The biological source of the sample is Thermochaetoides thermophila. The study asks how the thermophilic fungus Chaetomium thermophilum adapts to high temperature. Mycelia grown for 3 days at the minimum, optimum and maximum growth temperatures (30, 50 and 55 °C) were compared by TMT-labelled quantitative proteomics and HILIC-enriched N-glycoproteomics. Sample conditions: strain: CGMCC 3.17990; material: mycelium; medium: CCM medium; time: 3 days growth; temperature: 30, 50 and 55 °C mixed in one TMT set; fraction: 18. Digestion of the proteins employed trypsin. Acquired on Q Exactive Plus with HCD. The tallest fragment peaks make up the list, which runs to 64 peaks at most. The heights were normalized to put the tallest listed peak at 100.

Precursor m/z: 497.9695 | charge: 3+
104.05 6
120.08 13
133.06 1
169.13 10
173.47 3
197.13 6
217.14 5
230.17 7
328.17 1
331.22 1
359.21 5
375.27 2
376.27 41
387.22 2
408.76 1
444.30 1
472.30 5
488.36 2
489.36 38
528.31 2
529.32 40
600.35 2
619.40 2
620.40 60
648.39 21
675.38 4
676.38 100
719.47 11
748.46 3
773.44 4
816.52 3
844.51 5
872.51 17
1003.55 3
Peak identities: 376.27 (y1 +K(+229.16)), 489.36 (y2 +I), 620.40 (y3 +M), 719.47 (y4 +V), 816.52 (y5 +P), 408.76 (y5(2+)), 359.21 (b1 +(+229.16)-E), 472.30 (b2 +I), 529.32 (b3 +G), 676.38 (b4 +F), 773.44 (b5 +P), 872.51 (b6 +V), 1003.55 (b7 +M), 331.22 (a1), 444.30 (a2), 648.39 (a4), 844.51 (a6), 169.13 (internal-PV-CO), 197.13 (internal-PV), 328.17 (internal-PVM), 104.05 (imm(M)), 120.08 (imm(F)), 230.17 (tag ion)
Ranked matches:
#1 (+229.16)-EIGFPVMIK(+229.16) 0.99
PTMs: a TMT 6/10/11-plex tag on the N-terminus and a TMT 6/10/11-plex tag on K9
Formula: C65[13C]8H120N12[15N]2O16S
Bonds covered: 8 of 8
Protein: Acetyl-CoA carboxylase-like protein (CTHT_0021690, G0S3L5)
Position in protein: 242-250
Observed mass: 1490.887 Da